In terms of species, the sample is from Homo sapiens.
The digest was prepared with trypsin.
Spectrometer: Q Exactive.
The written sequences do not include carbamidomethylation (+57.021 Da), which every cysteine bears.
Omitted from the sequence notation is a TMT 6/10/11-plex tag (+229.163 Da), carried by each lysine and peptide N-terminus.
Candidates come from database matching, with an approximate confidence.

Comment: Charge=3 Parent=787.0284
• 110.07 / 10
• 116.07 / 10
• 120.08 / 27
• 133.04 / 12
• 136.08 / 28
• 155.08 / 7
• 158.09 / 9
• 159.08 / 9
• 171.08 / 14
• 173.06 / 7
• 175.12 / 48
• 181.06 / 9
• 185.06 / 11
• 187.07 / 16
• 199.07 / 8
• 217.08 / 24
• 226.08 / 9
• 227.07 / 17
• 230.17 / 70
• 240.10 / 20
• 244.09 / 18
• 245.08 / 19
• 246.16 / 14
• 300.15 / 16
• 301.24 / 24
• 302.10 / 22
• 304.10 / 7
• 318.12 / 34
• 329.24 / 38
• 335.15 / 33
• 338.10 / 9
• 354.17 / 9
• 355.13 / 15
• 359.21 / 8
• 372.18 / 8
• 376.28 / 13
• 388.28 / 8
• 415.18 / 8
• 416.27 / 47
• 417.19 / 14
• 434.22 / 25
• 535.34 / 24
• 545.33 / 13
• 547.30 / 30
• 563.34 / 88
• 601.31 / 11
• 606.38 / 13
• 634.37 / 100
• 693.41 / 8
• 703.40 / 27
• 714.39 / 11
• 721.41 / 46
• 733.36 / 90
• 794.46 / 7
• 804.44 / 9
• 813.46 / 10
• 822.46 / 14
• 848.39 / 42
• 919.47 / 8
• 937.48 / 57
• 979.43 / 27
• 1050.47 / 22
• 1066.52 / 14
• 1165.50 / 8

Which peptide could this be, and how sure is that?
VSFASTDEQDAMDGELVCR
Conf.: almost certain, 99%
Other possibilities: none

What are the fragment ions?
120.08 = F immonium, 133.04 = C(cam) immonium, 158.09 = y1-NH3, 159.08 = int(AS), 173.06 = int(DG), 175.12 = y1, 187.07 = int(DA), 199.07 = int(TD-H2O), 217.08 = int(TD), 227.07 = int(DE-H2O), 230.17 = whole tag, 244.09 = int(QD), 245.08 = int(DE), 300.15 = int(GEL), 301.24 = a1, 302.10 = int(DGE), 304.10 = int(MDG), 318.12 = y2-NH3, 329.24 = b1, 335.15 = y2, 388.28 = a2, 415.18 = int(DGEL), 416.27 = b2, 417.19 = y3-NH3, 434.22 = y3, 535.34 = a3, 545.33 = b3-H2O, 547.30 = y4, 563.34 = b3, 606.38 = a4, 634.37 = b4, 693.41 = a5, 703.40 = b5-H2O, 721.41 = b5, 733.36 = y6, 794.46 = a6, 804.44 = b6-H2O, 822.46 = b6, 848.39 = y7, 919.47 = b7-H2O, 937.48 = b7, 979.43 = y8, 1050.47 = y9, 1066.52 = b8, 1165.50 = y10